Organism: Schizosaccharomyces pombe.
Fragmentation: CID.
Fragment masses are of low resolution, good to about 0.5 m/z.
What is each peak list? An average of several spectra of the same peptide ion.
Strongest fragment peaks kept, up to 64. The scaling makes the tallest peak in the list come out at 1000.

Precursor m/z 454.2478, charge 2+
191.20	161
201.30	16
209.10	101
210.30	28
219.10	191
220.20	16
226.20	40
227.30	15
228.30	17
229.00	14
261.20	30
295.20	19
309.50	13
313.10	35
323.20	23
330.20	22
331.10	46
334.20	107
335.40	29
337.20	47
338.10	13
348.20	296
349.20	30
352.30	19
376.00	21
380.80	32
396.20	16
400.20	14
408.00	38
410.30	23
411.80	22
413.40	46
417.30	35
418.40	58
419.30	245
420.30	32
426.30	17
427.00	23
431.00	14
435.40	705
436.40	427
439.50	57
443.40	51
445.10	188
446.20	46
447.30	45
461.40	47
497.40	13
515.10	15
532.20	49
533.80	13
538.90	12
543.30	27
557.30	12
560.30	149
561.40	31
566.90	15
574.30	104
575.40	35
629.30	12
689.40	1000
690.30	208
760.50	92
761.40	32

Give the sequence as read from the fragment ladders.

The precursor m/z of 454.2478 at charge 2+ translates to a neutral mass of 906.481 Da.

y ions read from the C-terminal end; the starting point is water plus a proton (19.018):
y2 261.20: +242.18 = possibly E + L/I, or K/Q + N
y3 348.20: +87.00 = S
y4 461.40: +113.20 = L/I
y5 574.30: +112.90 = L/I
y6 689.40: +115.10 = D
y7 760.50: +71.10 = A
From the last y ion to the intact peptide (MH+): 146.99 = F

b series read N-terminus first; origin at a proton (1.007):
b2 219.10: +218.09 = possibly A + F, or A + M(+15.99), or C + D, or M + S
b3 334.20: +115.10 = D
b5 560.30: +226.10 = possibly E + P, or L/I + L/I
b7 761.40: +201.10 = possibly N + S
Delta (MH+ - H2O - last b): 128.08 = K/Q

Between the cleavages of b 761.40 and y 261.20, by the precursor mass: 114.10 = N

Spectrum assigned to FADLLSNK (calc. 906.481 Da). The masses do not tell L from I or K from Q, so that choice is not read from the ladders.

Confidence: 99%
Fragment annotation:
m/z 191.20: a2
m/z 219.10: b2
m/z 261.20: y2
m/z 330.20: y3-H2O
m/z 331.10: y3-NH3
m/z 334.20: b3
m/z 348.20: y3
m/z 380.80: y7^2+
m/z 445.10: prec-H2O^2+
m/z 461.40: y4
m/z 560.30: b5
m/z 561.40: b5 iso1
m/z 574.30: y5
m/z 575.40: y5 iso1
m/z 689.40: y6
m/z 690.30: y6 iso1
m/z 760.50: y7
m/z 761.40: b7